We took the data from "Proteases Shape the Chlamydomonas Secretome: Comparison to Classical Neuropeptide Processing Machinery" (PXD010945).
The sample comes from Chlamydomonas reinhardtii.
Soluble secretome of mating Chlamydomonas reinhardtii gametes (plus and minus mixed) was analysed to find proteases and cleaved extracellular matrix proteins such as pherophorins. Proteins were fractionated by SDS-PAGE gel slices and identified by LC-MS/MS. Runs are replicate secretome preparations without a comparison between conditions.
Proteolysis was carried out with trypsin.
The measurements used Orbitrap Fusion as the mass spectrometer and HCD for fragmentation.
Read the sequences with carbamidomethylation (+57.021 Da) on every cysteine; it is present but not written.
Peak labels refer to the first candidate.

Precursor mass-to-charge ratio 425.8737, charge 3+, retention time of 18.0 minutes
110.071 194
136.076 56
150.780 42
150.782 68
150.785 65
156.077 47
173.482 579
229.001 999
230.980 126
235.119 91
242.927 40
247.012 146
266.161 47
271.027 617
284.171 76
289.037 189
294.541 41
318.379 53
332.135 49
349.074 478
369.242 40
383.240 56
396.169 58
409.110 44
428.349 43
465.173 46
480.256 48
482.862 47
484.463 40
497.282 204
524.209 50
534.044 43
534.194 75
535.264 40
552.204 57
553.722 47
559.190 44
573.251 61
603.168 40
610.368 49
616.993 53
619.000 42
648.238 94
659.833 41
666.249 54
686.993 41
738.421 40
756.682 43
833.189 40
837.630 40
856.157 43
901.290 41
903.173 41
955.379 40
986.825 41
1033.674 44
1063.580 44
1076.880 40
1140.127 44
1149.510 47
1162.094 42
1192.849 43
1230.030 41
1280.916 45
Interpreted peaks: [(284.17, "y2"), (383.24, "y3"), (497.28, "y4"), (610.37, "y5"), (235.12, "b2"), (465.17, "b4"), (552.20, "b5"), (666.25, "b6"), (266.16, "y2-H2O"), (480.26, "y4-NH3"), (332.14, "b3-H2O"), (534.19, "b5-H2O"), (648.24, "b6-H2O"), (524.21, "a5"), (110.07, "Imm-H")]
Leading candidate: HPDDSNINVHK
Confidence: 99%
PTMs: none | Formula: C53H82N18O19 | Calculated mass: 1274.6004 Da | Error: -0.9 ppm | Explained intensity: 19% | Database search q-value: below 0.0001 | Source protein: Ysc84 actin-binding domain-containing protein (CHLRE_12g541550v5, A0A2K3D6V3) | Location: 133-143 | Taxon: Chlamydomonas reinhardtii | Order not fixed by the main ion series: H1-P2, H10-K11